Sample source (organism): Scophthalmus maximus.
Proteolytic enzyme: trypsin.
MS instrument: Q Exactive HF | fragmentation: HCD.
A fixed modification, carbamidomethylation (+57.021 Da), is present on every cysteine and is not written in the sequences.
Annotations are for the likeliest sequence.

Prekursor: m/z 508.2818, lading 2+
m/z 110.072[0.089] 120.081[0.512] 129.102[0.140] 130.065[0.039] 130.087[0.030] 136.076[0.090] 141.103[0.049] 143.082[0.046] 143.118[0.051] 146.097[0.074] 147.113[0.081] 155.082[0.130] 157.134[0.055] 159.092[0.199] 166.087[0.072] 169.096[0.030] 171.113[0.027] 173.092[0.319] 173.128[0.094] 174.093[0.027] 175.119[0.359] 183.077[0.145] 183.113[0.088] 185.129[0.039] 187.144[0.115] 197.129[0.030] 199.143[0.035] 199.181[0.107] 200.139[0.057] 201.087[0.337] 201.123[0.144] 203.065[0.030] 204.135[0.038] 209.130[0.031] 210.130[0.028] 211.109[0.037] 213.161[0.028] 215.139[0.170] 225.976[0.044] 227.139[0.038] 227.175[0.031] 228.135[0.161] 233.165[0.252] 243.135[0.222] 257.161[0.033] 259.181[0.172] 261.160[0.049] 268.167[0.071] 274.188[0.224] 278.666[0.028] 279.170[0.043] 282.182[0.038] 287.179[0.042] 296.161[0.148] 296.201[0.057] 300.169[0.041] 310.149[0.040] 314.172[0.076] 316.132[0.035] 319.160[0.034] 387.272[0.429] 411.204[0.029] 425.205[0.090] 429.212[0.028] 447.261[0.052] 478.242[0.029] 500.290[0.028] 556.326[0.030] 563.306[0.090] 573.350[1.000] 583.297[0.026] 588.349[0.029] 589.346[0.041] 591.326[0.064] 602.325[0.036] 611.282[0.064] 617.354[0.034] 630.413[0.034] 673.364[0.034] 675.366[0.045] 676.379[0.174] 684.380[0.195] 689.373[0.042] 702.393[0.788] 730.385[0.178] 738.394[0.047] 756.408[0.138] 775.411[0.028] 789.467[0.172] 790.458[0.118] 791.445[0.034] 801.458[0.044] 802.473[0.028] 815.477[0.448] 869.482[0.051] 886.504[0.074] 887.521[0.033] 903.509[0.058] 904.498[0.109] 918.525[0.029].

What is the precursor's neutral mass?
With 1.00728 as the proton mass, (m/z − 1.00728) × 2 = 1014.549 Da.

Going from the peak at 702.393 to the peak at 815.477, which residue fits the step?
The separation is 113.084, consistent with leucine or isoleucine (L/I) at residue mass 113.084.

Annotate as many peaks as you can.
175.119 y_1 +R, 274.188 y_2 +V, 387.272 y_3 +L, 573.350 y_4 +W, 287.179 y_4^2, 702.393 y_5 +E, 815.477 y_6 +L, 201.087 b_2 +EA, 314.172 b_3 +L, 257.161 y_2-NH3, 556.326 y_4-NH3, 278.666 y_4-NH3^2, 684.380 y_5-H2O, 869.482 y_7-NH3, 183.077 b_2-H2O, 296.161 b_3-H2O, 425.205 b_4-H2O, 611.282 b_5-H2O, 173.092 a_2, 157.134 internal AL-CO, 185.129 internal AL, 213.161 internal LV, 215.139 internal LE-CO, 243.135 internal LE, 300.169 internal WL, 411.204 internal LEW-H2O, 429.212 internal LEW, 159.092 W immonium

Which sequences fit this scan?
EALEWLVR, 0.99

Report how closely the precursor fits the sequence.
Theoretical m/z = 508.2822, thus error = -0.8 ppm.

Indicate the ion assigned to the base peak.
The annotation at m/z 573.350 is y_4, which stands for the last 4 residues (WLVR), charge 1+.

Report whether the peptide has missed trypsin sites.
No.